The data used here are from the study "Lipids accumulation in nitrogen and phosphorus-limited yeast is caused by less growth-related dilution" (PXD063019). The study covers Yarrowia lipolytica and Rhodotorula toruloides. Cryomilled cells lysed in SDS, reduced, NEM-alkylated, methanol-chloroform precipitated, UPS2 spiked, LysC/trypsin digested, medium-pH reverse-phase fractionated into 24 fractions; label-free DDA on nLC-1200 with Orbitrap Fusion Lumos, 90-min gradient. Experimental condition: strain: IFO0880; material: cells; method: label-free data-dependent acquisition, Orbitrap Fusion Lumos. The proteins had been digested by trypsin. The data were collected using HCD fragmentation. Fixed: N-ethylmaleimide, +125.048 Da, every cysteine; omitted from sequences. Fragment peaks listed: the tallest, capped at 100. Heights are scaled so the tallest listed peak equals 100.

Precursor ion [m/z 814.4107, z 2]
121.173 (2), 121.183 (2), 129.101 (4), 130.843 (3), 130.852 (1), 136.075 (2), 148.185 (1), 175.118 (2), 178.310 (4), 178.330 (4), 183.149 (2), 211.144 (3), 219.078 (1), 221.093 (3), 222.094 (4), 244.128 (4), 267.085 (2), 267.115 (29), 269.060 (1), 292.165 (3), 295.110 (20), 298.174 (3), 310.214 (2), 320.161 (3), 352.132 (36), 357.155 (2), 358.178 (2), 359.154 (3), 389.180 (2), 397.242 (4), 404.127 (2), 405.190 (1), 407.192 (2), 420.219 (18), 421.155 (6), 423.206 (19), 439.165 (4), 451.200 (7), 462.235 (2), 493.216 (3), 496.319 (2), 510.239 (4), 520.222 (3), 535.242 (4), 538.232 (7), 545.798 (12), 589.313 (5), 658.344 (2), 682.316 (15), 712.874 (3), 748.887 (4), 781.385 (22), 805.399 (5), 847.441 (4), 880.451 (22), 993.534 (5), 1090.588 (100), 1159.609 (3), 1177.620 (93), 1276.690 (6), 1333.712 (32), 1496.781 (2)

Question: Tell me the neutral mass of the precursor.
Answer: 1626.807 Da, found by subtracting 1.00728 from the m/z and multiplying the difference by 2.

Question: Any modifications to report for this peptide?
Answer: No, there is none to report.

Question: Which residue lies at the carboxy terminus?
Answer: R = arginine.

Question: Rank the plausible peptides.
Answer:
  MYGVSPIVVFDGSTR (confidence 99%)

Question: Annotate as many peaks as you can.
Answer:
- imm(Y), 136.075
- y1+, 175.118
- internal-PI-CO, 183.149
- internal-PI, 211.144
- internal-YG, 221.093
- internal-GVS, 244.128
- a2+, 267.115
- b2+, 295.110
- internal-SPI, 298.174
- internal-PIV, 310.214
- internal-YGV, 320.161
- b3+, 352.132
- internal-VSPI, 397.242
- internal-YGVS, 407.192
- y4+, 420.219
- a4+, 423.206
- b4+, 451.200
- a5+, 510.239
- b5-H2O+, 520.222
- y5+, 535.242
- b5+, 538.232
- y10++, 545.798
- y11++, 589.313
- y6+, 682.316
- y14++, 748.887
- y7+, 781.385
- precursor-H2O++, 805.399
- b8+, 847.441
- y8+, 880.451
- y9+, 993.534
- y10+, 1090.588
- y11-H2O+, 1159.609
- y11+, 1177.620
- y12+, 1276.690
- y13+, 1333.712
- y14+, 1496.781

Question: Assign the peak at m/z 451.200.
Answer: m/z 451.200 is due to b4+, that is, the first 4 residues (MYGV), charge 1+.